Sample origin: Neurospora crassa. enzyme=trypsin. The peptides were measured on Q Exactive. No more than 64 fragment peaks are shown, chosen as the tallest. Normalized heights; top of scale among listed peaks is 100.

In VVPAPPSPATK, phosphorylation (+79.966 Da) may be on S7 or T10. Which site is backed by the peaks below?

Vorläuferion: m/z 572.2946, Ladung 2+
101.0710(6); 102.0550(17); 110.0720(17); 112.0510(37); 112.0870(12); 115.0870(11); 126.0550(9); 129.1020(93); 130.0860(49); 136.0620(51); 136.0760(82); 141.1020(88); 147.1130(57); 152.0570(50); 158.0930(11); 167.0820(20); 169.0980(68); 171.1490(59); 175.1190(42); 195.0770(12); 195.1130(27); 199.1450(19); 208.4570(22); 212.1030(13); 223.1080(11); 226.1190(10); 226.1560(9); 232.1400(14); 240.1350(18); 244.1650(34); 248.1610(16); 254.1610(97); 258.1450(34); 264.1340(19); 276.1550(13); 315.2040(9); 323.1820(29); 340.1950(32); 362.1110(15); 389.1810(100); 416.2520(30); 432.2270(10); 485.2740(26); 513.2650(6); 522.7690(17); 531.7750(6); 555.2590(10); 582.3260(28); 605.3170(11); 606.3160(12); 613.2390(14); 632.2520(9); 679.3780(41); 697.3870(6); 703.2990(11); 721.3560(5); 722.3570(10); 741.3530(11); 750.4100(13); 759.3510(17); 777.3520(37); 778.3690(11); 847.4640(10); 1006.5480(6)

Localized to S7: VVPAPPS(ph)PATK. A modification at S7 accounts for y(2) at 248.1610 and y(4) at 416.2520, whereas one at T10 does not.

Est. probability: 99%
Peak identities: 147.1130: y(1); 248.1610: y(2); 416.2520: y(4); 777.3520: y(7); 389.1810: y(7)²⁺; 199.1450: b(2); 129.1020: y(1)-H2O; 130.0860: y(1)-NH3; 485.2740: y(5)-H3PO4; 582.3260: y(6)-H3PO4; 679.3780: y(7)-H3PO4; 759.3510: y(7)-H2O; 340.1950: y(7)-H3PO4²⁺; 750.4100: y(8)-H3PO4; 847.4640: y(9)-H3PO4; 171.1490: a(2); 362.1110: int. PPS(ph)